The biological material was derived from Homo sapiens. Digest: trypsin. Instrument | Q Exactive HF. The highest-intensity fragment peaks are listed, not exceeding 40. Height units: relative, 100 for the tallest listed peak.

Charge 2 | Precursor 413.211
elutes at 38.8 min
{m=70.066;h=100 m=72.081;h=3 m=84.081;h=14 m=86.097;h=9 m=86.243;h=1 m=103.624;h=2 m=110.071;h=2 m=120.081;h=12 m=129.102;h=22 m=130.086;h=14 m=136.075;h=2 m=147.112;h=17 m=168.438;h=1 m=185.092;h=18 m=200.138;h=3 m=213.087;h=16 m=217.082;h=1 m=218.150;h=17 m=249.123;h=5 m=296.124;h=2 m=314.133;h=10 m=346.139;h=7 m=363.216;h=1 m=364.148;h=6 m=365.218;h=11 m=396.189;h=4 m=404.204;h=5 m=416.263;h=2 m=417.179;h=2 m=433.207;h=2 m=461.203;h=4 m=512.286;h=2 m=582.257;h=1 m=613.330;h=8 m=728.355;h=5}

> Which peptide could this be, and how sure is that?
PDTFFAK (99%)

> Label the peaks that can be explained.
70.066: imm. P | 129.102: y1-H2O | 185.092: a2 | 147.112: y1 | 218.150: y2 | 213.087: b2 | 130.086: y1-NH3 | 84.081: imm. K-NH3 | 120.081: imm. F | 365.218: y3 | 314.133: b3 | 613.330: y5 | 346.139: int(DTF-H2O) | 364.148: int(DTF) | 728.355: y6 | 249.123: int(TF) | 404.204: precursor-H2O 2+ | 461.203: b4 | 396.189: int(TFF) | 200.138: y2-H2O | 296.124: b3-H2O | 433.207: a4 | 512.286: y4 | 217.082: int(DT)

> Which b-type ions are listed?
b2, b3 and b4.